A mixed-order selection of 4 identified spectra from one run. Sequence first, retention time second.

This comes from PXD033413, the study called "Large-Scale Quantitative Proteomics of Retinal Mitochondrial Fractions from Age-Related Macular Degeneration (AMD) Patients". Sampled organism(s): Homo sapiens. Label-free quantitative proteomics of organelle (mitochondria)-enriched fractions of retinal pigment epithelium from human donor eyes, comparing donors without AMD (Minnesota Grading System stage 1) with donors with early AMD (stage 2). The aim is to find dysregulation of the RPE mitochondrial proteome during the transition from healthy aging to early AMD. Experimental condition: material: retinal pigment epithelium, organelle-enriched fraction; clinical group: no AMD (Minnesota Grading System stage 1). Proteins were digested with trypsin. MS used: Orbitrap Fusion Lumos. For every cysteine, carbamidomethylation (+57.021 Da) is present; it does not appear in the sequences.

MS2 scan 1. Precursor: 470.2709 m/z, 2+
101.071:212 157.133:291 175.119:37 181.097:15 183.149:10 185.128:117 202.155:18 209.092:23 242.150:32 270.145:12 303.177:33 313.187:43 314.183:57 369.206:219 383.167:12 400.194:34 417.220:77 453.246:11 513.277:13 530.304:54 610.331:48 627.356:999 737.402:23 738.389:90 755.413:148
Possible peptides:
1. ALQPLNQR: 0.99
Peak labels: {"y1": 175.12, "y2": 303.18, "y3": 417.22, "y4": 530.30, "y5": 627.36, "y5^2": 314.18, "y6": 755.41, "b2": 185.13, "b3": 313.19, "y3-NH3": 400.19, "y4-NH3": 513.28, "y5-NH3": 610.33, "y6-NH3": 738.39, "a2": 157.13, "internal-LQ": 242.15, "internal-QPLN": 453.25, "imm. Q": 101.07}
Eluted at 28.5 min

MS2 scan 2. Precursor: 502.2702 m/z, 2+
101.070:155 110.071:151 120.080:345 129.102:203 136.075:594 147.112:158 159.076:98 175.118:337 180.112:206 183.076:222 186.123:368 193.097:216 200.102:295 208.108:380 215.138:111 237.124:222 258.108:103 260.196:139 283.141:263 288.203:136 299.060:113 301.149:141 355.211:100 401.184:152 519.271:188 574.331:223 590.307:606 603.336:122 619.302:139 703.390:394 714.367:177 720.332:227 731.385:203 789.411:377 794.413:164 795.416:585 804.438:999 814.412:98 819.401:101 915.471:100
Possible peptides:
1. AQTLAMNVR: 0.99
Peak labels: {"y1": 175.12, "y4": 519.27, "y5": 590.31, "y6": 703.39, "y7": 804.44, "b2": 200.10, "b3": 301.15, "y8-NH3": 915.47, "b2-NH3": 183.08, "b3-H2O": 283.14, "imm. Q": 101.07}
Eluted at 35.9 min

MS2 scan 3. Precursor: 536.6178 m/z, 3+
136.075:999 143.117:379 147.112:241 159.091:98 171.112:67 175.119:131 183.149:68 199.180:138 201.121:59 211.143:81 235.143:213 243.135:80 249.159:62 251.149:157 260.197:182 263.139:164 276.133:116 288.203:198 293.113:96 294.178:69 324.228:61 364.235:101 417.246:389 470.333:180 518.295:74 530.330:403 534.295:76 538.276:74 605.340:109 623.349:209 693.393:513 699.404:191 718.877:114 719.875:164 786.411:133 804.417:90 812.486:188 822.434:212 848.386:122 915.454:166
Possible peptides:
1. LHLTSAYEYLELR: 0.99
Peak labels: {"y1": 175.12, "y2": 288.20, "y3": 417.25, "y4": 530.33, "y5": 693.39, "y6": 822.43, "b2": 251.15, "b3": 364.24, "b6": 623.35, "b7": 786.41, "b8": 915.45, "y6-H2O": 804.42, "b6-H2O": 605.34, "internal-LE": 243.14, "internal-YE": 293.11, "imm. Y": 136.08}
Eluted at 90.3 min

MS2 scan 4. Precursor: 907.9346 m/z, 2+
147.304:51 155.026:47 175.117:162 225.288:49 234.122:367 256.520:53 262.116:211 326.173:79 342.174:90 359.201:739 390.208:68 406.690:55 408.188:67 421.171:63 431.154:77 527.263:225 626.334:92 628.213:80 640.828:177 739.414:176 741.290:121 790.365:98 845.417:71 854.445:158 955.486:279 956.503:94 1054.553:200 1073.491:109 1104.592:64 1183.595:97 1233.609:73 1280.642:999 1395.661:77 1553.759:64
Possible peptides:
1. NFGTDPEVTDLVHNTR: 0.99
Peak labels: {"y1": 175.12, "y3": 390.21, "y4": 527.26, "y5": 626.33, "y6": 739.41, "y7": 854.45, "y8": 955.49, "y9": 1054.55, "y10": 1183.60, "y11": 1280.64, "y11^2": 640.83, "y12": 1395.66, "b2": 262.12, "a2": 234.12, "internal-FGTD": 421.17}
Eluted at 63.8 min